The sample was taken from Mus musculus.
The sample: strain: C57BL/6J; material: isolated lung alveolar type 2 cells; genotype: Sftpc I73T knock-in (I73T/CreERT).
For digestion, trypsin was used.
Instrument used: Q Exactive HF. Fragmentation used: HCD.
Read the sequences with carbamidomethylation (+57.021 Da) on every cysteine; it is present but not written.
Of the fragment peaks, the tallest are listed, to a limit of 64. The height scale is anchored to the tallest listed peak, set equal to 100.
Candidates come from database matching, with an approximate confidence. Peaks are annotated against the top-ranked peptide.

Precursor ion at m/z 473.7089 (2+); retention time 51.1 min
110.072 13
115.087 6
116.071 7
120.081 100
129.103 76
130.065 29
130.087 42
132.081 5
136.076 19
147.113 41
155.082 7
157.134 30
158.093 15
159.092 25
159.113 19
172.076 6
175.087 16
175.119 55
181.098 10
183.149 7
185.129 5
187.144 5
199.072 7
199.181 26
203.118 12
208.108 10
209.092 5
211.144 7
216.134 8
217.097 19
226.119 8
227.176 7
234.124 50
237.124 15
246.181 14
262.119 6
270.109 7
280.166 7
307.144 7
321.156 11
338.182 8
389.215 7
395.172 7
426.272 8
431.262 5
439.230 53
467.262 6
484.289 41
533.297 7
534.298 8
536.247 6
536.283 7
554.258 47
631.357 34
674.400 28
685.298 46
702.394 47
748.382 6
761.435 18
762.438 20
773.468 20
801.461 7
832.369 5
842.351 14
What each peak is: F immonium 120.081; Y immonium 136.076; y1-NH3 158.093; y1 175.119; a2 234.124; b2 262.119; y2-NH3 321.156; y2 338.182; y3 439.230; y4-H2O 536.247; y4 554.258; y5 685.298; y6 832.369
Candidate: NFMDTYR (confidence 0.99)
Modified residues: none | Elemental formula: C41H59N11O13S | Theoretical neutral mass: 945.4015 Da | Explained intensity: 35% | Cleavages seen: 6 of 6 | Species: Mus musculus
Probable second peptide in the scan: RVIDFAVK [z=2] - y1 147.113; y2 246.181; b4 484.289; b5 631.357; b6 702.394; b7 801.461